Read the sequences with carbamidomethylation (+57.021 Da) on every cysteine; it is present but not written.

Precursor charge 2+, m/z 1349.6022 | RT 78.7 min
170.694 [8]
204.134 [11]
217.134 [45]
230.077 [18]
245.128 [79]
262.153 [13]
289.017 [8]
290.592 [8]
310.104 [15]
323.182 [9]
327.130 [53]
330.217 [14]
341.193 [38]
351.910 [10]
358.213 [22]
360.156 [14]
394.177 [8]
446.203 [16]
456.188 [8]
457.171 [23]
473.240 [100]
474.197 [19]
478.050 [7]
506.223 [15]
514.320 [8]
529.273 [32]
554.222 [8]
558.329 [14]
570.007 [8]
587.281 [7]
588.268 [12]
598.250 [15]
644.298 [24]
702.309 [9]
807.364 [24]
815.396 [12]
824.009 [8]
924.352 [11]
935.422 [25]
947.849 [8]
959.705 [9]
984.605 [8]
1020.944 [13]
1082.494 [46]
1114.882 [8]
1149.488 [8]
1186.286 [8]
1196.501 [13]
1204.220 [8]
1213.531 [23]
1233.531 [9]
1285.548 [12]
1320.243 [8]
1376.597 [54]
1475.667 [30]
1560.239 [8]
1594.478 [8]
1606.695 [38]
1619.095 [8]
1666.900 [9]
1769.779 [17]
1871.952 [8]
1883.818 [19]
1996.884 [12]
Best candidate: NDPFIDLNYMVYMFQYDSTHGK
Match confidence: secure
Close rivals: nothing close
Modified residues: none | Elemental formula: C123H172N28O37S2 | Theoretical neutral mass: 2697.1880 Da | Error: +0.7 ppm | Matched intensity: 76% | Cleavages seen: 18 of 21 | Protein's organism: Homo sapiens | Order taken from the database: N1-D2, S18-T19, G21-K22
Interpreted peaks: y2 = 204.134 | int(PF-CO) = 217.134 | b2 = 230.077 | int(PF) = 245.128 | b3-NH3 = 310.104 | y3-H2O = 323.182 | b3 = 327.130 | y3 = 341.193 | int(PFI) = 358.213 | int(DPF) = 360.156 | int(YMV) = 394.177 | a4 = 446.203 | b4-H2O = 456.188 | b4-NH3 = 457.171 | int(DPFI) = 473.240 | b4 = 474.197 | int(DLNY) = 506.223 | y5 = 529.273 | int(FQYD) = 554.222 | b5 = 587.281 | y6 = 644.298 | b6 = 702.309 | y7 = 807.364 | b7 = 815.396 | y8 = 935.422 | y9 = 1082.494 | y10-NH3 = 1196.501 | y10 = 1213.531 | y11 = 1376.597 | y12 = 1475.667 | y13 = 1606.695 | y14 = 1769.779 | y15 = 1883.818 | y16 = 1996.884

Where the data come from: Origin (species): Homo sapiens. Sample details: clinical group: histologically normal; time: adult; material: CD4+ T cells; extract: basic reversed-phase peptide fractionation; method: basic reversed-phase fractionation, LTQ Orbitrap Elite; fraction: 02. Fragmented using HCD.